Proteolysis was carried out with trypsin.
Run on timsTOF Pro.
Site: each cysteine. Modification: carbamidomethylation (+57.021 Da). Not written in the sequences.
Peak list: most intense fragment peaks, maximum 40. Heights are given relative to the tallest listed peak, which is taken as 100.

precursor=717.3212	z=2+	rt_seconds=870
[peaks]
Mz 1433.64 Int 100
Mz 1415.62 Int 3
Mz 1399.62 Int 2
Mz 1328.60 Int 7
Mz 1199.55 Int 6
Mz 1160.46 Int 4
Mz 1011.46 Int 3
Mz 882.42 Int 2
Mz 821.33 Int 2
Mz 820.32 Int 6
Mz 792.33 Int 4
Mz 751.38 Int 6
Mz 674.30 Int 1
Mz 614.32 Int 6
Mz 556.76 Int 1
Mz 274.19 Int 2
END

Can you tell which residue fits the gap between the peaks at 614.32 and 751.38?
Peak-to-peak difference 137.06; matches histidine (H), residue mass 137.06.

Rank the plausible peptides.
SFSTEMHPQDVR
P(correct): 99%

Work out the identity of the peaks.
{"y2": 274.19, "y9²⁺": 556.76, "y5": 614.32, "y6": 751.38, "a7": 792.33, "b7": 820.32, "y7": 882.42, "y8": 1011.46, "b10": 1160.46, "y10": 1199.55, "y11-H2O": 1328.60, "prec": 1433.64}

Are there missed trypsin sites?
No site was missed.

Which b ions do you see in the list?
b7 and b10.

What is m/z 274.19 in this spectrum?
The signal at m/z 274.19 corresponds to y2, namely the last 2 residues (VR), charge 1+.